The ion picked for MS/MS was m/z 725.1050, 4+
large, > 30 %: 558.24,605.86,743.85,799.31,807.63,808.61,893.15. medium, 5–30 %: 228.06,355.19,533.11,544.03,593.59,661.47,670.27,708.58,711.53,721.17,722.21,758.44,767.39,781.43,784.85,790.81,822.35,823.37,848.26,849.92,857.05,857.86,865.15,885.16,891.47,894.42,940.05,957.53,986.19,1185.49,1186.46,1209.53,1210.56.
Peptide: SMEKFAGAYEAVQFEPC[+57.0215]QLLKDHAK
Confidence: strong, 90%
Elemental formula: C129H197N33O39S2
Theoretical neutral mass: 2896.3888 Da
Explained intensity: 35%
Bond coverage: 8 of 24
Protein: Trifunctional enzyme subunit alpha, mitochondrial (ech-1.2, Q9GYT0)
Taxon: Caenorhabditis elegans
Precursor neutral mass: 2896.391 Da
Explained peaks: 355.19 (y3) | 558.24 (b10(2+)) | 593.59 (b11(2+)) | 711.53 (y6) | 743.85 (y12(2+)) | 807.63 (y13(2+)) | 822.35 (b8) | 823.37 (b8+i) | 857.05 (y14(2+)) | 1185.49 (b11) | 1186.46 (b11+i) | 1209.53 (y10)

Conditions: Species sampled: Caenorhabditis elegans. Sample conditions: strain: N2; genotype: wild type; material: whole worms; time: young adult; extract: amyloid enrichment (water-recovered, NaCl-precipitated insoluble fraction). The peptides result from digestion with trypsin. MS2 spectra: HCD, acquired on Orbitrap Fusion Lumos. Fragments were measured at unit resolution, so match them within 0.5 m/z.